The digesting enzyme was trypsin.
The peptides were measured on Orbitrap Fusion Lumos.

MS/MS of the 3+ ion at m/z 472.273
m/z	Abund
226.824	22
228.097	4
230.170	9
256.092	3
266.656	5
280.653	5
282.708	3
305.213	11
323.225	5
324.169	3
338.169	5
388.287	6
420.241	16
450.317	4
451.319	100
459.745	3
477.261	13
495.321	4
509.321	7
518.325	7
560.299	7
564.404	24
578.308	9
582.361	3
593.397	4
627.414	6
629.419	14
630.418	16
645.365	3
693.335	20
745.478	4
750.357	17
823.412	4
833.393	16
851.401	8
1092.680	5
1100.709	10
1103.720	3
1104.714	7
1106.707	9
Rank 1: [TMTpro]-N[Deamidated]GTDGTIK[TMTpro]
Confidence in the match: 0.99
Modified residues: a TMTpro tag on the N-terminus, deamidation on N1 and a TMTpro tag on K8; Monoisotopic mass: 1413.7961 Da; Bond coverage: 7 of 7; Stretches of unproven order: none
Marked peaks:
451.319  y1
564.404  y2
282.708  y2(2+)
420.241  b1
477.261  b2
578.308  b3
693.335  b4
750.357  b5
851.401  b6
560.299  b3-H2O
833.393  b6-H2O
823.412  a6
305.213  whole tag